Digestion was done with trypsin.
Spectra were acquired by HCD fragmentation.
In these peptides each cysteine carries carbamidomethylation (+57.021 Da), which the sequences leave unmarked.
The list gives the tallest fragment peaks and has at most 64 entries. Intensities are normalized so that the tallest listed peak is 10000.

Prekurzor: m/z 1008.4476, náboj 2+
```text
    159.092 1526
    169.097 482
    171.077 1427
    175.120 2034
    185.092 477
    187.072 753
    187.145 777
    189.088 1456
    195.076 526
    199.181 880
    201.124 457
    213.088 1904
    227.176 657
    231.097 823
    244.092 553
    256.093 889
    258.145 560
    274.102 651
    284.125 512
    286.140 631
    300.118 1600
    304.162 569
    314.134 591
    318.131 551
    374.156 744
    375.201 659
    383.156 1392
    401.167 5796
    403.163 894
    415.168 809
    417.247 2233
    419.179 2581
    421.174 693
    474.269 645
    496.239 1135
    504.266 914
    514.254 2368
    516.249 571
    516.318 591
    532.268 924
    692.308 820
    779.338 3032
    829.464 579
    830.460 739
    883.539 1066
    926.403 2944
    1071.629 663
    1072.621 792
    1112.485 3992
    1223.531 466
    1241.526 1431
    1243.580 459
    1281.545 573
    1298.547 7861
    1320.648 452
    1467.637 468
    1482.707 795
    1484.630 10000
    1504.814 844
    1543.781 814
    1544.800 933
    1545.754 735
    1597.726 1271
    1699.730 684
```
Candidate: STETIWGEWFSCDIER 0.99
Explained intensity: 69%
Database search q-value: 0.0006
Cleavage: one end was not made by the enzyme
Stretches of unproven order: S1-T2
Marked peaks: imm(W) (159.09), b2-H2O (171.08), y1 (175.12), internal GE (187.07), b2 (189.09), internal TE-H2O (213.09), internal TE (231.10), b3-H2O (300.12), y2 (304.16), b3 (318.13), b4-H2O (401.17), y3 (417.25), b4 (419.18), a5 (504.27), b5-H2O (514.25), b5 (532.27), y5 (692.31), y6 (779.34), y7 (926.40), y8 (1112.49), y9-H2O (1223.53), y9 (1241.53), y10-NH3 (1281.55), y10 (1298.55), b12 (1484.63), y12 (1597.73)